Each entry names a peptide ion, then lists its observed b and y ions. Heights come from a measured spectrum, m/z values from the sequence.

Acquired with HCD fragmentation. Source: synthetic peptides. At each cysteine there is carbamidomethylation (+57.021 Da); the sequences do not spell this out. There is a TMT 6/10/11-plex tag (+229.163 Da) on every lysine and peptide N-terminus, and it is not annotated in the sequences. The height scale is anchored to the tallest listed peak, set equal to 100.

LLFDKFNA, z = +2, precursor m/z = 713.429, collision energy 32
[
204.098 [2] = y2
343.254 [98] = b1
456.338 [57] = b2
538.349 [36] = b5++
603.407 [19] = b3
611.884 [37] = b6++
668.905 [62] = b7++
708.424 [100] = y4
718.434 [97] = b4
823.451 [22] = y5
970.520 [34] = y6
1083.604 [41] = y7
]

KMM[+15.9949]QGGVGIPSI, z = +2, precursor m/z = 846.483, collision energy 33
[
219.134 [8] = y2
316.187 [59] = y3
429.271 [2] = y4
554.306 [6] = b6++
587.428 [3] = b1
603.841 [16] = b7++
632.351 [100] = b8++
688.893 [73] = b9++
718.469 [2] = b2
780.936 [3] = b11++
1107.605 [1] = b6
1206.674 [2] = b7
1263.695 [6] = b8
1376.779 [10] = b9
]

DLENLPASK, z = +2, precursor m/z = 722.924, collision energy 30
[
345.197 [23] = b1
376.276 [13] = y1
458.281 [14] = b2
463.308 [12] = y2
534.345 [3] = y3
587.324 [25] = b3
631.398 [100] = y4
701.367 [41] = b4
744.482 [12] = y5
814.451 [53] = b5
858.525 [13] = y6
911.504 [2] = b6
982.541 [5] = b7
987.567 [9] = y7
1069.573 [3] = b8
1100.651 [10] = y8
]